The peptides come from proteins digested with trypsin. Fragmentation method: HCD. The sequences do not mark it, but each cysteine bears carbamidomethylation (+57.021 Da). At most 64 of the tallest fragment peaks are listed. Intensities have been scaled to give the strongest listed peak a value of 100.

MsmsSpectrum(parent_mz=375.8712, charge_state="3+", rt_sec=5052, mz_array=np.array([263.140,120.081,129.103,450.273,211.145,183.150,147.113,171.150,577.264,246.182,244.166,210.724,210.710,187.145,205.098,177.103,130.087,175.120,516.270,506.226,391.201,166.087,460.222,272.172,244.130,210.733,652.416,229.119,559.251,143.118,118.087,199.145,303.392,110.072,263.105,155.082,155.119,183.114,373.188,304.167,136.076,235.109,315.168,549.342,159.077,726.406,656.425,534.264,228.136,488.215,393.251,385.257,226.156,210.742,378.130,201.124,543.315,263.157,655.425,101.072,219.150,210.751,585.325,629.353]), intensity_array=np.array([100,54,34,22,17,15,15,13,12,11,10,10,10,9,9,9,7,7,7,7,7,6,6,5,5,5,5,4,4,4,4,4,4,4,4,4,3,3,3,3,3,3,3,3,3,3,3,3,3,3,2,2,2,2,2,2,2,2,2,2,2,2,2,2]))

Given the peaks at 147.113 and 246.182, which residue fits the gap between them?
The gap equals 99.069 and corresponds to valine (V), which has a residue mass of 99.068.

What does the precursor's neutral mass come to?
The neutral mass is 1124.592 Da, from (m/z − 1.00728) × 3.

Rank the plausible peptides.
KDFDAVGFVK (0.99)

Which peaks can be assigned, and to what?
| m/z | ion |
|---|---|
| 120.081 | Imm-F |
| 129.103 | y1-H2O |
| 450.273 | y4 |
| 147.113 | y1 |
| 577.264 | b5 |
| 246.182 | y2 |
| 130.087 | y1-NH3 |
| 506.226 | b4 |
| 391.201 | b3 |
| 244.130 | b2 |
| 559.251 | b5-H2O |
| 373.188 | b3-H2O |
| 304.167 | internal VGF |
| 549.342 | y5 |
| 228.136 | internal AVG |
| 488.215 | b4-H2O |
| 393.251 | y3 |
| 378.130 | internal DFD |